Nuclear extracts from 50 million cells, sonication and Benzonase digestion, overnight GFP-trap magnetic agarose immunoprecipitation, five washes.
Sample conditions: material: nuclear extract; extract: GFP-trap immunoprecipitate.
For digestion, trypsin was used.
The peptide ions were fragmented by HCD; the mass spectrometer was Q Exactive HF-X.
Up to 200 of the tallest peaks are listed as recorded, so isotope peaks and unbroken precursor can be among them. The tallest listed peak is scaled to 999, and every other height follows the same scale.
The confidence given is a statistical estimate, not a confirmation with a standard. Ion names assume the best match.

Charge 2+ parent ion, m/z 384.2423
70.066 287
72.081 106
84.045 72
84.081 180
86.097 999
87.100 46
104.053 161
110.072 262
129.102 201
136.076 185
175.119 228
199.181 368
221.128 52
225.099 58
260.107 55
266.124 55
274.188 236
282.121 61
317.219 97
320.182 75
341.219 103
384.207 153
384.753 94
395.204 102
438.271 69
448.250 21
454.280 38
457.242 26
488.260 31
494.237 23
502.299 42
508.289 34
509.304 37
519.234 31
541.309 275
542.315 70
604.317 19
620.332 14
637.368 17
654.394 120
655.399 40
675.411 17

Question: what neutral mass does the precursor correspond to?
Subtract 1.00728 from the m/z and multiply the result by 2: 766.470 Da.

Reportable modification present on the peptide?
No, none.

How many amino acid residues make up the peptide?
A total of 7 residues.

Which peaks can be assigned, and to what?
y3 at 317.219; y4 at 454.280; y5 at 541.309; y6 at 654.394; b5 at 508.289; y1-H2O at 129.102; y6-NH3 at 637.368; a2 at 199.181; int SH at 225.099; int SHG at 282.121; int ISHG at 395.204; imm. K-NH3 at 84.081; imm. L/I at 86.097; imm. H at 110.072; imm. L/I M+1 at 87.100; y5 M+1 at 542.315; y6 M+1 at 655.399

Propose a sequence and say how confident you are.
IISHGIK [firm]

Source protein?
Inhibitor of Bruton tyrosine kinase (Ibtk, Q6ZPR6), residues 1146 to 1152.

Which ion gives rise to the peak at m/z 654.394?
The signal at m/z 654.394 is annotated y6: the last 6 residues (ISHGIK), charge 1+.

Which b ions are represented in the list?
b5.